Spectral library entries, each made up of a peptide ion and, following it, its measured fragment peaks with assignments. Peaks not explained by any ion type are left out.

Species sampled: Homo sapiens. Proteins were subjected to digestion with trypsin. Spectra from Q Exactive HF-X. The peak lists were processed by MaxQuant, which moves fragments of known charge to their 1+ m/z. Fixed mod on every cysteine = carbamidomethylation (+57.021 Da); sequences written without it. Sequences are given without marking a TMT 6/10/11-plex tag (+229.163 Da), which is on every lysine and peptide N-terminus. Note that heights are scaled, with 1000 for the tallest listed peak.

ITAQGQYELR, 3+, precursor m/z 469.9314
(101.071, 242) "Imm-Q"
(102.055, 214) "Imm-E"
(136.076, 502) "Imm-Y"
(158.093, 171) "y1-NH3"
(175.119, 517) "y1"
(230.170, 1000) "tag ion"
(271.176, 98) "y2-NH3"
(288.203, 565) "y2"
(315.259, 288) "a1"
(343.254, 700) "b1"
(417.246, 238) "y3"
(426.291, 328) "b2-H2O"
(444.302, 729) "b2"
(487.344, 95) "a3"
(515.339, 692) "b3"
(580.309, 439) "y4"
(643.397, 125) "b4"
(691.344, 121) "y5-NH3"
(765.390, 332) "y6"
Certainty: 0.99

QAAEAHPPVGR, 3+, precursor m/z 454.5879
(102.055, 48) "Imm-E"
(110.071, 981) "Imm-H"
(112.087, 58) "Imm-R-NH3"
(158.092, 72) "y1-NH3"
(169.133, 41) "int PV-CO"
(175.119, 422) "y1"
(181.108, 42) "int AH-CO"
(195.113, 22) "int PP"
(197.129, 44) "int PV"
(209.103, 56) "int AH"
(214.634, 99) "y4++"
(230.170, 202) "tag ion"
(232.140, 41) "y2"
(235.119, 28) "int HP"
(294.181, 30) "int PPV"
(330.233, 25) "a1"
(331.208, 44) "y3"
(358.228, 135) "b1"
(411.235, 44) "y4-NH3"
(428.262, 730) "y4"
(472.308, 31) "a3"
(500.303, 190) "b3"
(508.287, 81) "y5-NH3"
(525.314, 1000) "y5"
(601.350, 90) "a4"
(629.346, 725) "b4"
(672.388, 74) "a5"
(700.383, 448) "b5"
(809.448, 39) "a6"
(837.440, 28) "b6"
(1361.754, 26) "parent"
Certainty: 0.99